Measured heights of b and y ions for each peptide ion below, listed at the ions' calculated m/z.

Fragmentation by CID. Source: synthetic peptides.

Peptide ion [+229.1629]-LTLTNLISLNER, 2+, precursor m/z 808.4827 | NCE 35
304.1616   3 [y2]
343.2543   45 [b1]
366.2060   2 [y6^2]
418.2045   10 [y3]
444.3019   41 [b2]
530.2933   2 [y9^2]
531.2885   13 [y4]
557.3860   34 [b3]
618.3206   37 [y5]
637.3591   1 [y11^2]
658.4337   26 [b4]
731.4046   39 [y6]
772.4766   59 [b5]
844.4887   28 [y7]
885.5607   75 [b6]
958.5316   38 [y8]
998.6448   58 [b7]
1059.5793   70 [y9]
1085.6768   34 [b8]
1172.6633   43 [y10]
1198.7609   14 [b9]
1273.7111   100 [y11]
1312.8037   9 [b10]
1441.8463   27 [b11]

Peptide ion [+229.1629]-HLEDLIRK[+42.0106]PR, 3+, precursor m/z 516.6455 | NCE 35
175.1190   2 [y1]
240.6602   1 [b2^2]
272.1717   3 [y2]
299.6928   1 [y4^2]
305.1815   1 [b3^2]
356.2348   2 [y5^2]
362.6950   10 [b4^2]
367.2291   8 [b1]
412.7769   100 [y6^2]
419.2370   5 [b5^2]
442.2773   5 [y3]
470.2903   38 [y7^2]
475.7791   3 [b6^2]
480.3132   5 [b2]
534.8116   1 [y8^2]
553.8296   2 [b7^2]
591.3537   7 [y9^2]
609.3558   15 [b3]
638.8824   3 [b8^2]
687.4088   8 [b9^2]
711.4624   2 [y5]
724.3827   55 [b4]
837.4668   4 [b5]

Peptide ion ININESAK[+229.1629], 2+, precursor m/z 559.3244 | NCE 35
228.1343   39 [b2]
341.2183   19 [b3]
376.2757   79 [y1]
389.2188   4 [y5^2]
445.7609   40 [y6^2]
447.3128   54 [y2]
455.2613   13 [b4]
502.7823   11 [y7^2]
534.3448   100 [y3]
584.3038   33 [b5]
663.3875   37 [y4]
671.3359   15 [b6]
742.3730   26 [b7]
777.4304   69 [y5]
890.5145   31 [y6]

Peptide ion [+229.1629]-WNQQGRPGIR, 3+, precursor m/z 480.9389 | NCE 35
175.1190   30 [y1]
221.6423   10 [y4^2]
288.2030   2 [y2]
299.6928   2 [y5^2]
328.2036   6 [y6^2]
345.2245   7 [y3]
392.2328   4 [y7^2]
416.2495   23 [b1]
442.2773   100 [y4]
456.2621   10 [y8^2]
500.2697   37 [b6^2]
513.2836   16 [y9^2]
530.2924   34 [b2]
548.7961   6 [b7^2]
577.3068   28 [b8^2]
598.3784   5 [y5]
633.8489   66 [b9^2]
655.3998   2 [y6]
658.3510   26 [b3]
786.4096   6 [b4]
843.4311   6 [b5]

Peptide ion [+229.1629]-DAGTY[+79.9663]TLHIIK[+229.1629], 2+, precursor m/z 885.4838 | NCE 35
345.1971   76 [b1]
376.2757   98 [y1]
416.2343   28 [b2]
426.7971   3 [y5^2]
473.2557   17 [b3]
477.3209   3 [y6^2]
489.3598   100 [y2]
574.3034   14 [b4]
584.7655   8 [b8^2]
602.4438   56 [y3]
641.3076   6 [b9^2]
649.3596   8 [y8^2]
677.8703   8 [y9^2]
697.8495   7 [b10^2]
713.3889   49 [y10^2]
739.5027   86 [y4]
817.3331   17 [b5]
852.5869   76 [y5]
918.3807   9 [b6]
953.6345   26 [y6]
1031.4648   40 [b7]
1168.5237   46 [b8]
1196.6642   14 [y7]
1281.6078   53 [b9]
1297.7119   23 [y8]
1354.7333   25 [y9]
1394.6919   73 [b10]
1425.7704   63 [y10]